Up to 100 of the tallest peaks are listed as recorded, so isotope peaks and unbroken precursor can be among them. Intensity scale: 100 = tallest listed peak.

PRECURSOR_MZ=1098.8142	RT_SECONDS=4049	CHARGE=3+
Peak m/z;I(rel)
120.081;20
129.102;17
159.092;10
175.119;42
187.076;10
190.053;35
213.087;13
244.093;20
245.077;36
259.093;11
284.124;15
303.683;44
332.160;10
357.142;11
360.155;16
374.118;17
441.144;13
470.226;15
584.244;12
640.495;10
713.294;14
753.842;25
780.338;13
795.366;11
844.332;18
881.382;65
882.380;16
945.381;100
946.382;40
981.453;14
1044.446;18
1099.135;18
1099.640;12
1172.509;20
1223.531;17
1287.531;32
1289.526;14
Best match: (+42.01)-M(+15.99)EDEEGPEYGKPDFVLLDQVTMEDFM(+15.99)R [good]
Elemental formula: C142H212N32O52S3 | Theoretical neutral mass: 3293.4090 Da | Error: +3.6 ppm | Intensity explained: 72% | Bonds covered: 9 of 26 | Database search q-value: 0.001 | From protein: Unconventional myosin-Ig (MYO1G, B0I1T2) | Residues: 1-27 | Protein's organism: Homo sapiens
Labelled peaks: 120.081 is immonium F, 175.119 is y1+, 190.053 is b1+, 213.087 is int. PD, 244.093 is int. DQ, 245.077 is int. ED, 259.093 is int. EE, 284.124 is int. EGP, 360.155 is int. PDF, 374.118 is int. EDE, 584.244 is y4+, 713.294 is y5+, 780.338 is y6-CH4SO+, 844.332 is y6+, 881.382 is y7-CH4SO+, 882.380 is y7-CH4SO+ 13C, 945.381 is y7+, 946.382 is y7+ 13C, 1044.446 is y8+, 1172.509 is y9+, 1223.531 is y10-CH4SO+, 1287.531 is y10+

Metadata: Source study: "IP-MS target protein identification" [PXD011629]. Experimental condition: material: SDS-PAGE gel band of immunoprecipitate; treatment: immunoprecipitation with monoclonal antibody; extract: antibody pull-down, in-gel digest. Protein cleavage by trypsin. Fragmentation: HCD.